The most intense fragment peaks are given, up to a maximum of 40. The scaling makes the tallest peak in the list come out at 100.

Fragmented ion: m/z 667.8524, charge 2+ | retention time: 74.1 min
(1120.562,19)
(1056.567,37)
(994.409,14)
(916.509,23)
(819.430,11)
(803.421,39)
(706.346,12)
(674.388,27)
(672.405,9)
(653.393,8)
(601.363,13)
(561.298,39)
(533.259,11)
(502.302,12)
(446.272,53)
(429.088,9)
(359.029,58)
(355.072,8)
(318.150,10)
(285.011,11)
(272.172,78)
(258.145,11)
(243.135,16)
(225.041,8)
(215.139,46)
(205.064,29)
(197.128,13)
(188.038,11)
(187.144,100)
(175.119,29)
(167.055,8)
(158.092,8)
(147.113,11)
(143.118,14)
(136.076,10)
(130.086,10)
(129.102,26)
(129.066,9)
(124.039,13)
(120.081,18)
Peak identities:
| m/z | ion |
|---|---|
| 158.092 | y1-NH3 |
| 175.119 | y1 |
| 187.144 | a2 |
| 197.128 | b2-H2O |
| 205.064 | int. GM(+15.99) |
| 215.139 | b2 |
| 243.135 | int. IE |
| 318.150 | int. IGM(+15.99) |
| 446.272 | y4 |
| 561.298 | y5 |
| 674.388 | y6 |
| 803.421 | y7 |
| 916.509 | y8 |
| 1056.567 | y10-CH4SO |
| 1120.562 | y10 |
Rank 1: TIGM(+15.99)IELN(+0.98)SIAR
Probability: 99%
Modified residues: oxidation on M4 and deamidation on N8 | Monoisotopic mass: 1333.6912 Da | Backbone bonds with an ion: 7 of 11 | Order not fixed by the main ion series: T1-I2, G3-M4, S9-A11

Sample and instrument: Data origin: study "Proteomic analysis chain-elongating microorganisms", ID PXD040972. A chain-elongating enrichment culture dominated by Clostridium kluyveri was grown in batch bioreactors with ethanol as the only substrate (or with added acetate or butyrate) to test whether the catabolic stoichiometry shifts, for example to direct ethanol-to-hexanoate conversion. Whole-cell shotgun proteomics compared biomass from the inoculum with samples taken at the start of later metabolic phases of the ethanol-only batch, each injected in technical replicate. Recorded for this sample: organism: Clostridium kluyveri-dominated enrichment culture; material: cell pellet; medium: mineral medium. enzyme=trypsin. Which instrument and fragmentation? Q Exactive and HCD.